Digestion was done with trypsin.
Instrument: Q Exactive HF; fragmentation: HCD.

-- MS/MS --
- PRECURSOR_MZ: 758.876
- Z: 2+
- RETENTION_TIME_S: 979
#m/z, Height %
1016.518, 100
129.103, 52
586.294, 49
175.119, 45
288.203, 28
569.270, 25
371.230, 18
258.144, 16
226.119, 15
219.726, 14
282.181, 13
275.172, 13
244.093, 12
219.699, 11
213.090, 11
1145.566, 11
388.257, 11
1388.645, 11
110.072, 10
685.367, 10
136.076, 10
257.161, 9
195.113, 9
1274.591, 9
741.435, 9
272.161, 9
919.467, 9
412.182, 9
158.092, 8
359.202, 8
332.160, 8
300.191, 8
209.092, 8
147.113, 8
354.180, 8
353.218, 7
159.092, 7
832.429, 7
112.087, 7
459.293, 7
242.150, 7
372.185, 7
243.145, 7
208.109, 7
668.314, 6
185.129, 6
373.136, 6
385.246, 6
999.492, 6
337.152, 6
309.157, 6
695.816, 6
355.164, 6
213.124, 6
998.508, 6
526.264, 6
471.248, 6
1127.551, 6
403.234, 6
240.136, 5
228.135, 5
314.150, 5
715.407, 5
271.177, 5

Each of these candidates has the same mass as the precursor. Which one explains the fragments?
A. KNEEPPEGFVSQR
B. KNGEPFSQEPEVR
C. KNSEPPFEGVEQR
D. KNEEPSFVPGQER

Answer D: KNEEPSFVPGQER.

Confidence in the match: 99%
Assignments: 112.087 (imm. R-NH3) | 158.092 (y1-NH3+) | 175.119 (y1+) | 226.119 (b2-NH3+) | 243.145 (b2+) | 244.093 (int. NE) | 314.150 (int. PSF-H2O) | 332.160 (int. PSF) | 354.180 (b3-H2O+) | 355.164 (b3-NH3+) | 372.185 (b3+) | 373.136 (int. NEE) | 412.182 (int. PGQE) | 569.270 (y5-NH3+) | 586.294 (y5+) | 685.367 (y6+) | 832.429 (y7+) | 919.467 (y8+) | 998.508 (y9-H2O+) | 999.492 (y9-NH3+) | 1016.518 (y9+) | 1127.551 (y10-H2O+) | 1145.566 (y10+) | 1274.591 (y11+) | 1388.645 (y12+)